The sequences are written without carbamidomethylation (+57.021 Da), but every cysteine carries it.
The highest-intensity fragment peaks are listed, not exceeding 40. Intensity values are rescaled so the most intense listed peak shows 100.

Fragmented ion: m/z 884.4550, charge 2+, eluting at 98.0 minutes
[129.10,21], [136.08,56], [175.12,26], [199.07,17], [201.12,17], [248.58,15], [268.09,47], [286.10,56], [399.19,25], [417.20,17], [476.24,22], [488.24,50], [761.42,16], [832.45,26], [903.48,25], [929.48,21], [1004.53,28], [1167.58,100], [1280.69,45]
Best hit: DTSLAIYTAAATIAEEK 0.90
Mass error: +0.9 ppm
Share of listed intensity explained: 83%
Bonds covered: 8 of 16
Observed mass: 1766.895 Da
Stretches of unproven order: D1-L4, A11-I13, A14-K17
Annotated peaks:
[129.10,21] (y1-H2O), [136.08,56] (immonium Y), [175.12,26] (?), [199.07,17] (b2-H2O), [201.12,17] (internal SL), [248.58,15] (?), [268.09,47] (?), [286.10,56] (b3-H2O), [399.19,25] (b4-H2O), [417.20,17] (b4), [476.24,22] (y4), [488.24,50] (b5), [761.42,16] (y7), [832.45,26] (y8), [903.48,25] (y9), [929.48,21] (?), [1004.53,28] (y10), [1167.58,100] (y11), [1280.69,45] (y12)

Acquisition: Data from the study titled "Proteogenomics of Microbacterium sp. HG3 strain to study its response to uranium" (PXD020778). The sample under study is from Microbacterium sp. The peptides result from digestion with trypsin. Measurements were performed with Q Exactive HF as the instrument.